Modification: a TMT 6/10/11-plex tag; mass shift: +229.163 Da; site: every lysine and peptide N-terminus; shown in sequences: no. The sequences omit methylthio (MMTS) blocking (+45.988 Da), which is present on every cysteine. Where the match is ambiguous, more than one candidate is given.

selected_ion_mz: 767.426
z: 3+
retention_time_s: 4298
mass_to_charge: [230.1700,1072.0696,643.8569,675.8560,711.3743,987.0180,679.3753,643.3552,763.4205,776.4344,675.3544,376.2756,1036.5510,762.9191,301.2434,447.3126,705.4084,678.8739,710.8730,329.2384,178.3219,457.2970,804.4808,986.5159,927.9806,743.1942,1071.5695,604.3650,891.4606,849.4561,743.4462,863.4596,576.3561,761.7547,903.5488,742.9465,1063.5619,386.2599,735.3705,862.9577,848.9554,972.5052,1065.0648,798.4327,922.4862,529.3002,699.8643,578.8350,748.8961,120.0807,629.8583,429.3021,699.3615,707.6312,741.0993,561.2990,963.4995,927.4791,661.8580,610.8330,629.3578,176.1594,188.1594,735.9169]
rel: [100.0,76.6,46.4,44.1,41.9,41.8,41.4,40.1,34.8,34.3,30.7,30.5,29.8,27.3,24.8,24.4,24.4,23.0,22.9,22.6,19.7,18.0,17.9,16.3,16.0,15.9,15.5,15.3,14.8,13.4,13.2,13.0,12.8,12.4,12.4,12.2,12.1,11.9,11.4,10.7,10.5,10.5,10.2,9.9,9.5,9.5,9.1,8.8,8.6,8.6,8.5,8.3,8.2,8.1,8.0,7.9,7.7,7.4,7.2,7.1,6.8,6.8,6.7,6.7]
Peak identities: y1 (376.2756) | y2 (447.3126) | y3 (576.3561) | y5 (776.4344) | y6 (891.4606) | y8++ (699.3615) | y9++ (748.8961) | y11++ (848.9554) | y12++ (922.4862) | y14++ (986.5159) | b1 (329.2384) | b2 (386.2599) | b3 (457.2970) | b4 (604.3650) | b5 (705.4084) | b6 (804.4808) | b7 (903.5488) | b10++ (762.9191) | b11++ (798.4327) | b12++ (862.9577) | b13++ (927.4791) | a1 (301.2434) | a3 (429.3021) | precursor-NH3+++ (761.7547) | imm. F (120.0807) | tag ion (230.1700) | y8++ iso1 (699.8643) | b10++ iso1 (763.4205) | y11++ iso1 (849.4561) | b12++ iso1 (863.4596) | b13++ iso1 (927.9806)
Call: VGAFTVVCKDAEEAK
Confidence in the match: confident, 99%
Modifications: only the fixed ones
Elemental formula: C93[13C]12H173N20[15N]3O29S2
Bonds covered: 13 of 14
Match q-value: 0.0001
Observed mass: 2299.256 Da

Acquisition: The sample was taken from Mus musculus. Protease: trypsin. Measured on Orbitrap Fusion Lumos.